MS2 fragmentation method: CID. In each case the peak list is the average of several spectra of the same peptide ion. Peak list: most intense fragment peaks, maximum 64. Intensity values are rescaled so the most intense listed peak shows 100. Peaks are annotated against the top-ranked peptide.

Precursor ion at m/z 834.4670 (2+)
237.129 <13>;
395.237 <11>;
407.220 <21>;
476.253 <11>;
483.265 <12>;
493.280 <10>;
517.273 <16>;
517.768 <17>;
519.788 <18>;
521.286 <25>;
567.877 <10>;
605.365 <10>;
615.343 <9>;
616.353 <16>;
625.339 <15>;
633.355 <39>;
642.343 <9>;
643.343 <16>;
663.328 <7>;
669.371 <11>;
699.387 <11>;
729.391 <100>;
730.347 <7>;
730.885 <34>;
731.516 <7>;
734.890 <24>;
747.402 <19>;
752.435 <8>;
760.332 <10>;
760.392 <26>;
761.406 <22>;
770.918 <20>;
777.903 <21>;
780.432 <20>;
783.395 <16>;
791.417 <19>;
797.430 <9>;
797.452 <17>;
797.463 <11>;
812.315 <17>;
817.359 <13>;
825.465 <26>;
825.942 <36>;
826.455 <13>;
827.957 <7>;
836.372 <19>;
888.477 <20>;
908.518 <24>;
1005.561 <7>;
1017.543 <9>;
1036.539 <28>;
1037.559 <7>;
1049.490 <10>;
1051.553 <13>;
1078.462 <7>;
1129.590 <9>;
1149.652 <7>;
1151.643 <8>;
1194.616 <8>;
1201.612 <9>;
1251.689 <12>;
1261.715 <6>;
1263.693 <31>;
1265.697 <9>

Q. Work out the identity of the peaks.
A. {"y3+ +PYK": 407.22, "y5+ +QQ": 663.33, "y6+ +P": 760.39, "y7+ +K": 888.48, "y10++ +TIF": 625.34, "y12++ +HA": 729.39, "y13++ +P": 777.90, "b6+": 633.36, "b7+ +F": 780.43, "b8+ +K": 908.52, "b9+ +P": 1005.56, "b11+ +QQ": 1261.72, "b13++ +PY": 761.41, "y4-H2O+": 517.27, "y10-H2O++": 616.35, "b6-H2O+": 615.34, "a6+": 605.37, "a7+": 752.44, "precursor-H2O++": 825.47, "precursor-NH3++": 825.94, "precursor-NH3++ M+1": 826.46}

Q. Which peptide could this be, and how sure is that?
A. LPHATIFKPQQPYK
Confidence: 99%
Next best: -